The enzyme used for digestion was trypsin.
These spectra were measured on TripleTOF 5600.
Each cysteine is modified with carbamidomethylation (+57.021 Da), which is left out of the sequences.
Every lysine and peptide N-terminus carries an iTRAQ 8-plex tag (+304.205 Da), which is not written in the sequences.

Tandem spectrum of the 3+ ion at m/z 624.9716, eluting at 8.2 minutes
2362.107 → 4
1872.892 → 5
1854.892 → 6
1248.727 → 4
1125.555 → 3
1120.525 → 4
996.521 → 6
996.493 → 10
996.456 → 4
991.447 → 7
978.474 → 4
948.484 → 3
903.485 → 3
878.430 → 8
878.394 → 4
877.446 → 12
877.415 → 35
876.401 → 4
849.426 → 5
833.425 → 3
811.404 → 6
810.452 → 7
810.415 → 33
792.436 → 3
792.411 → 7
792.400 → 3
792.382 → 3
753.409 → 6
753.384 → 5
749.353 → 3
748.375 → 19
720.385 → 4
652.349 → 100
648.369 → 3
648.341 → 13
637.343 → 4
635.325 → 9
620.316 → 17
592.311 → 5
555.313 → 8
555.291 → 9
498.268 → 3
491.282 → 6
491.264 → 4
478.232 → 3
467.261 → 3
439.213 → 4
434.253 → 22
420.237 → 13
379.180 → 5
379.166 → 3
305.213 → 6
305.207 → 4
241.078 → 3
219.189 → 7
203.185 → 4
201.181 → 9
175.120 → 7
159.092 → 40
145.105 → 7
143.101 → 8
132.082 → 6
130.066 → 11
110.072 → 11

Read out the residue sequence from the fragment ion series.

Precursor neutral mass is 1871.893 Da (m/z 624.9716, charge state 3+).

y fragments, read from the C-terminus, starting with one water and one proton (19.018):
y1 175.120: +156.102 = R
y(n) 555.291: +380.171 = residues left unassigned
y(n) 652.349: +97.058 = P
y(n) 753.409: +101.060 = T
y(n) 810.415: +57.006 = G
y(n) 996.493: +186.078 = W
y(n) 1125.555: +129.062 = E
The gap from the last y ion to the whole peptide (MH+) is 747.35, which corresponds to residues left unassigned

b ions in order from the N-terminus, measured from a proton (1.007):
b1 434.253: +433.246 = E with the terminal +304.21
b2 491.282: +57.029 = G
b3 620.316: +129.034 = E
b4 748.375: +128.059 = Q
b5 877.415: +129.040 = E
b7 1120.525: +243.110 = possibly G + W

Partial sequence: EGEQEWGTP<380.171>R.

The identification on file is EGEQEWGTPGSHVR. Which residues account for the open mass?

GSHV accounts for the 380.171 gap (calc. 380.181).
Peptide mass: 1871.907 Da (calculated).

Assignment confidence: near certain
Explained peaks:
175.120 y1
555.291 y5
652.349 y6
753.409 y7
810.415 y8
996.493 y9
1125.555 y10
434.253 b1
491.282 b2
620.316 b3
748.375 b4
877.415 b5
1120.525 b7
635.325 y6-17
792.411 y8-18
978.474 y9-18
849.426 a5
110.072 imm. H
159.092 imm. W
305.213 whole tag